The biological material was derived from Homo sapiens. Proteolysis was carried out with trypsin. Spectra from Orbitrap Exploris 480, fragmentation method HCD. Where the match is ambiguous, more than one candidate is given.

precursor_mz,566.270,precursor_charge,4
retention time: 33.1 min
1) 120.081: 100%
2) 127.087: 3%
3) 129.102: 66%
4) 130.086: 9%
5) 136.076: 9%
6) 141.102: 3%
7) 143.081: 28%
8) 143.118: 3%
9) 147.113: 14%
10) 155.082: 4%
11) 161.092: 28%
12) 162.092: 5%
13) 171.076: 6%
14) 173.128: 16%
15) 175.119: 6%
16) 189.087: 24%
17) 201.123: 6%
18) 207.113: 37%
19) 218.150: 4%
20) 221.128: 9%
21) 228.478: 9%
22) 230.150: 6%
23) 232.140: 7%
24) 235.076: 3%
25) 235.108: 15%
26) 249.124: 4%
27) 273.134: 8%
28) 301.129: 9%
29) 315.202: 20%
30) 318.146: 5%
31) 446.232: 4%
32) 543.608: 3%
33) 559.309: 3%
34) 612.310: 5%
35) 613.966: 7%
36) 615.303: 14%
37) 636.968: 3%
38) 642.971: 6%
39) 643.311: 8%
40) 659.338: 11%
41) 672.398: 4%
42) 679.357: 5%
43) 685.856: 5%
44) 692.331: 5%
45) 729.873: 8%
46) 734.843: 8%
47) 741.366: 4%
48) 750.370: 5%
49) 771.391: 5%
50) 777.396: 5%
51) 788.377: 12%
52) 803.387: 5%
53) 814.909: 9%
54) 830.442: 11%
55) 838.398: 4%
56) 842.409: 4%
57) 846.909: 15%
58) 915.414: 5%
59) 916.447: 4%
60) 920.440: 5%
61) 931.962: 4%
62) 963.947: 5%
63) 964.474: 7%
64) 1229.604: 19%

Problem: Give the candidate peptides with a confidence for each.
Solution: STFSFSM(ox)TKPSEKESEQPAK - near certain, 99%

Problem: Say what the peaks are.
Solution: 120.081 F immonium, 129.102 y(1)-H2O, 130.086 y(1)-NH3, 147.113 y(1), 161.092 a(2), 171.076 b(2)-H2O, 189.087 b(2), 201.123 y(2)-NH3, 207.113 int(FS-CO), 218.150 y(2), 221.128 int(TF-CO), 230.150 int(TK), 235.076 int(SM(ox)), 235.108 int(FS), 249.124 int(TF), 315.202 y(3), 318.146 b(3)-H2O, 613.966 y(16)+++, 615.303 y(11)++, 642.971 y(17)+++, 643.311 y(17)+++ M+1, 659.338 y(6), 679.357 y(12)++, 729.873 y(13)++, 771.391 y(14)-CH4SO++, 788.377 y(7), 803.387 y(14)++, 814.909 y(15)-CH4SO++, 838.398 y(15)-NH3++, 846.909 y(15)++, 920.440 y(16)++, 931.962 y(17)-CH4SO++, 963.947 y(17)++, 1229.604 y(11)

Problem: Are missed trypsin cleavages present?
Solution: Cleavage was missed after K13, for a total of 1.